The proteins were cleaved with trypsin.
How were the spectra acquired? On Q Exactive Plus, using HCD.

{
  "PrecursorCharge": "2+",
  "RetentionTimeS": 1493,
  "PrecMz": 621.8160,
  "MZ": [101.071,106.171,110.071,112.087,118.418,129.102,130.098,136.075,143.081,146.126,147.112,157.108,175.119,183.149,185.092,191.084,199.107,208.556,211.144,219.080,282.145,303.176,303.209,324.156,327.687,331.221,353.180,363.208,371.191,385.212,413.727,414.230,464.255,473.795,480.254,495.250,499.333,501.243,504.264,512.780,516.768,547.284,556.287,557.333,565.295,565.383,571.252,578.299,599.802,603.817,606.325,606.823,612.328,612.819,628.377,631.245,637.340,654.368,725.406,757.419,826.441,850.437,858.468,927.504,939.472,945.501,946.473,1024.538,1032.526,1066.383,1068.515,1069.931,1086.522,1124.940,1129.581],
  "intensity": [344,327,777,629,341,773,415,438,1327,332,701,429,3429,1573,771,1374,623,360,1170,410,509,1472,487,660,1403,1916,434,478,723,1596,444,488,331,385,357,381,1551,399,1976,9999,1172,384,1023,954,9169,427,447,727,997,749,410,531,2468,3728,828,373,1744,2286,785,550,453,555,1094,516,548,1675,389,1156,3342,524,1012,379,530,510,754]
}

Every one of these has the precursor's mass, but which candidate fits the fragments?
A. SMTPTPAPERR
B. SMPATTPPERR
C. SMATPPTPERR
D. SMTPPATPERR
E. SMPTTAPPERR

Candidate E. Matches (b and y ions) = 11 for A, 11 for B, 7 for C, 9 for D and 15 for E.

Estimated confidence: very strong
Identified fragments: y1 +R 175.12 | y2 +R 331.22 | y5 +PPE 654.37 | y5 2+ 327.69 | y6 +A 725.41 | y6 2+ 363.21 | y7 +T 826.44 | y7 2+ 413.73 | y8 +T 927.50 | y8 2+ 464.26 | y9 +P 1024.54 | y9 2+ 512.78 | y10 2+ +M 578.30 | b2 +SM 219.08 | b10 1068.52 | y1-H2O 157.11 | y5-NH3 637.34 | y9-NH3 2+ 504.26 | b6-H2O 571.25 | a2 191.08 | p-H2O 2+ 612.82 | internal PT 199.11 | internal PPE 324.16 | internal PTTA 371.19 | internal PPER 480.25 | internal PTTAPP 565.30 | imm(R-NH3) 112.09